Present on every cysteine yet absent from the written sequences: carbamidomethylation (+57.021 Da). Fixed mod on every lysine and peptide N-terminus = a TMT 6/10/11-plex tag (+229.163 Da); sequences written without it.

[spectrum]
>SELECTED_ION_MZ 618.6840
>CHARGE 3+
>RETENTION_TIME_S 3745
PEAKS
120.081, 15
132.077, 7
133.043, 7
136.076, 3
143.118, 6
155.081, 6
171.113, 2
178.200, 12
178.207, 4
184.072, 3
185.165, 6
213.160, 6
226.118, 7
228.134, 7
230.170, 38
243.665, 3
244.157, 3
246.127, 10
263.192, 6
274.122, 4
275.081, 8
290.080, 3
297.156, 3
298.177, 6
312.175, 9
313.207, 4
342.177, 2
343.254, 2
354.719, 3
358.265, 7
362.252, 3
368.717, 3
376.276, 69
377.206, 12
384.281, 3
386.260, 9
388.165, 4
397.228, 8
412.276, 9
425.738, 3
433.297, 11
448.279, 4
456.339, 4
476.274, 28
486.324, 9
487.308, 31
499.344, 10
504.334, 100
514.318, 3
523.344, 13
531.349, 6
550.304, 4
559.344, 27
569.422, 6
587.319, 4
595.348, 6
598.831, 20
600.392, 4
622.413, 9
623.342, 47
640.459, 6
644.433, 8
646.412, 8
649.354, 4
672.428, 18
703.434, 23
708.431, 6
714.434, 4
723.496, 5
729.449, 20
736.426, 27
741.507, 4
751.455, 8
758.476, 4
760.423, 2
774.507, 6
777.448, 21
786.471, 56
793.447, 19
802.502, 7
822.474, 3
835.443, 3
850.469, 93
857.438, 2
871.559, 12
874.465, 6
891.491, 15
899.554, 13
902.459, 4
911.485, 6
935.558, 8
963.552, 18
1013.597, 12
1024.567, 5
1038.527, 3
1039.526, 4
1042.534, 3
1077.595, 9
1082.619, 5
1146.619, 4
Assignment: M(+15.99)VFIGGINCLQK, 0.99
Chemical formula: C77[13C]8H142N18[15N]2O21S2 | Share of listed intensity explained: 70% | Cleavages seen: 10 of 11 | Order taken from the database: C9-L10
Explained peaks: F immonium 120.081 | C(cam) immonium 133.043 | int(IG-28) 143.118 | int(IG) 171.113 | int(IN) 228.134 | cleaved tag 230.170 | y2-17^2+ 244.157 | int(CL-28) 246.127 | int(CL) 274.122 | int(NC) 275.081 | int(GGIN) 342.177 | y1-18 358.265 | y1 376.276 | b1 377.206 | int(INC) 388.165 | b2-64 412.276 | a2 448.279 | b2 476.274 | y2-18 486.324 | y2-17 487.308 | y2 504.334 | b3-64 559.344 | a3 595.348 | y3-17 600.392 | b3 623.342 | b4-64 672.428 | a4 708.431 | b5-64 729.449 | b4 736.426 | y4-17 760.423 | y4 777.448 | b6-64 786.471 | b5 793.447 | a6 822.474 | b6 850.469 | y5-17 874.465 | y5 891.491 | b7-64 899.554 | a7 935.558 | b7 963.552 | b8-64 1013.597 | b8 1077.595

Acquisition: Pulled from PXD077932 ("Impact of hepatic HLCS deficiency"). organism=Mus musculus. The protein sample was treated with trypsin for digestion. Mass spectrometer: Orbitrap Fusion Lumos. Fragmentation method: HCD.